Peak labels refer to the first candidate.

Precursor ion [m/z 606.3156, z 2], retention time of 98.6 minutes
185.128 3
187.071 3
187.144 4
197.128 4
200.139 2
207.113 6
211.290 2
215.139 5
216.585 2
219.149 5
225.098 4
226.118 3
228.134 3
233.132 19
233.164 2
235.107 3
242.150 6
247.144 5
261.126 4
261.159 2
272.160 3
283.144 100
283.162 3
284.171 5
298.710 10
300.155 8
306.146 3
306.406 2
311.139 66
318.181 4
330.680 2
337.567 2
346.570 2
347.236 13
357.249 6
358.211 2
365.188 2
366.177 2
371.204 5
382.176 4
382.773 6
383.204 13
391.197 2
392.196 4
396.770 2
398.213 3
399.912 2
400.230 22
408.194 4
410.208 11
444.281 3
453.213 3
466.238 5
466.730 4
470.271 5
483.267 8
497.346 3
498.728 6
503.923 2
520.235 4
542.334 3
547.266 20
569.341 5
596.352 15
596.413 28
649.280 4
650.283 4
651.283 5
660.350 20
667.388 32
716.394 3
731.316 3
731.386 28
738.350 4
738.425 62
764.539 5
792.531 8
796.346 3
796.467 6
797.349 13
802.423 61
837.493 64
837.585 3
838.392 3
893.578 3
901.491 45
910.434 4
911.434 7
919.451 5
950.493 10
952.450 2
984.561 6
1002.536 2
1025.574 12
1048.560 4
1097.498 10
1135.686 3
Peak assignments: 400.230 y(3), 547.266 y(4), 660.350 y(5), 330.680 y(5) 2+, 731.386 y(6), 802.423 y(7), 901.491 y(8), 1048.560 y(9), 311.139 b(2), 410.208 b(3), 383.204 y(3)-NH3, 483.267 y(4)-CH4SO, 596.352 y(5)-CH4SO, 667.388 y(6)-CH4SO, 738.425 y(7)-CH4SO, 837.493 y(8)-CH4SO, 984.561 y(9)-CH4SO, 392.196 b(3)-H2O, 283.144 a(2), 185.128 internal-AI, 219.149 internal-FV-CO, 226.118 internal-PQ, 233.132 internal-IM[Oxidation]-CO, 242.150 internal-VAA, 247.144 internal-FV, 261.126 internal-IM[Oxidation], 318.181 internal-FVA
Sequence: YFVAAIM[Oxidation]PQR
Confidence: almost certain
Modified residues: oxidation on M7
Molecular formula: C56H86N14O14S
Mass error: -0.2 ppm
Source protein: Membrane protein insertase YidC (yidC, Q8KGG2)
Further peaks fit a co-eluting peptide: LGELFEETDR (2+), giving 300.155 b(3), 391.197 y(3), 520.235 y(4), 649.280 y(5), 796.346 y(6)

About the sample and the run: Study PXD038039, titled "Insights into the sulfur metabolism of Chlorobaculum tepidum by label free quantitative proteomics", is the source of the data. This one is from Chlorobaculum tepidum TLS. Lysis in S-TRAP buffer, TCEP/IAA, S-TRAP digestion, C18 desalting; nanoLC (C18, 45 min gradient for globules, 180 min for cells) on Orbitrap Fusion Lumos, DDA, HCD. The sample: material: whole cell lysate; time: 40 hours post incubation. Digestion was done with trypsin. Fragmentation used: HCD.